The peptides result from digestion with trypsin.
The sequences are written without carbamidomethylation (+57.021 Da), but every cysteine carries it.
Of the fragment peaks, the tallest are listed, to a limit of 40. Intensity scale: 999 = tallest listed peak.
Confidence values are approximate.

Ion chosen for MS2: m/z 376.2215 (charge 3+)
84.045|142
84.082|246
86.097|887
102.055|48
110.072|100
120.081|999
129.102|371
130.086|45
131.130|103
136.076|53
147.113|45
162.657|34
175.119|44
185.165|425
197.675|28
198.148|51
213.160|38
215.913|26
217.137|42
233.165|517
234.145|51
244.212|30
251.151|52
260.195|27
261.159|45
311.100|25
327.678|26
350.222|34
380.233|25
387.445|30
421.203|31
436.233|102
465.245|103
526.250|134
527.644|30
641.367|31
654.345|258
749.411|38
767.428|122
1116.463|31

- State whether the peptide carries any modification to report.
  No modifications to list.

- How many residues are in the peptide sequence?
  Residues: 9.

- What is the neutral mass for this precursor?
  M = (m/z − 1.00728) × 3 = 1125.643 Da.

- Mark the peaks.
  147.113: y1 +K
234.145: y2 +S
526.250: y4 +YE
654.345: y5 +K
327.678: y5^2
767.428: y6 +I
261.159: b2 +FI
129.102: y1-18
130.086: y1-17
749.411: y6-18
233.165: a2
185.165: int. IV-28
213.160: int. IV
84.045: imm(E-18)
84.082: imm(K-17)
86.097: imm(L/I)
102.055: imm(E)
120.081: imm(F)
136.076: imm(Y)

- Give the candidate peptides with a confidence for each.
  FIVIKYESK, probability 99%

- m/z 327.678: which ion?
  You are looking at y5^2 at m/z 327.678, which corresponds to the last 5 residues (KYESK), charge 2+.